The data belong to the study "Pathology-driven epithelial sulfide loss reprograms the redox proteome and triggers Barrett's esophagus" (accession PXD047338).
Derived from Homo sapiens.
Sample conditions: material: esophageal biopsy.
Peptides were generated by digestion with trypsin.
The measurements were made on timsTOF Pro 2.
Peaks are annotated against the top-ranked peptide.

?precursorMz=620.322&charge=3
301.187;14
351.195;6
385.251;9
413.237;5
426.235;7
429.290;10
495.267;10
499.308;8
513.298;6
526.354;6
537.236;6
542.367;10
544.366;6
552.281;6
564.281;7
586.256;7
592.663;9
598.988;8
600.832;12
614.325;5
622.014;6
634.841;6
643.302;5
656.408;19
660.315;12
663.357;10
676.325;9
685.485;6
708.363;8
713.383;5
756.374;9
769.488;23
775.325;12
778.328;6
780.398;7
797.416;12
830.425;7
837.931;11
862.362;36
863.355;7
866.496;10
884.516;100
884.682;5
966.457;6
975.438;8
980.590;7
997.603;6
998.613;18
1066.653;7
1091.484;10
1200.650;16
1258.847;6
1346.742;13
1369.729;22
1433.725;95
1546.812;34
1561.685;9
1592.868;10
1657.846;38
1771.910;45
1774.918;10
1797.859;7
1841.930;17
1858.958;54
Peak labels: y3 (301.187); y7^2 (385.251); b4 (426.235); y4 (429.290); y9^2 (499.308); y5 (542.367); precursor-CH4SO^3 (598.988); precursor-H2O^3 (614.325); y6 (656.408); b6 (660.315); y13-H2O^2 (708.363); y7 (769.488); y15^2 (837.931); b8 (862.362); y8-H2O (866.496); y8 (884.516); b9 (975.438); y9-NH3 (980.590); y9 (997.603); y13-CH4SO (1369.729); y13 (1433.725); y14 (1546.812); y15-NH3 (1657.846); y16 (1771.910); precursor (1858.958)
Matches:
* SPQISM[Oxidation]SDIDLNLKGPK (prob. 99%)
PTMs: oxidation on M6
Theoretical neutral mass: 1857.9506 Da
Share of listed intensity explained: 65%
Cleavages seen: 12 of 16
Protein match: Neuroblast differentiation-associated protein AHNAK (AHNAK, Q09666)
Location: 4516-4532
Organism: Homo sapiens
Stretches of unproven order: S5-M6, S7-D8, G15-K17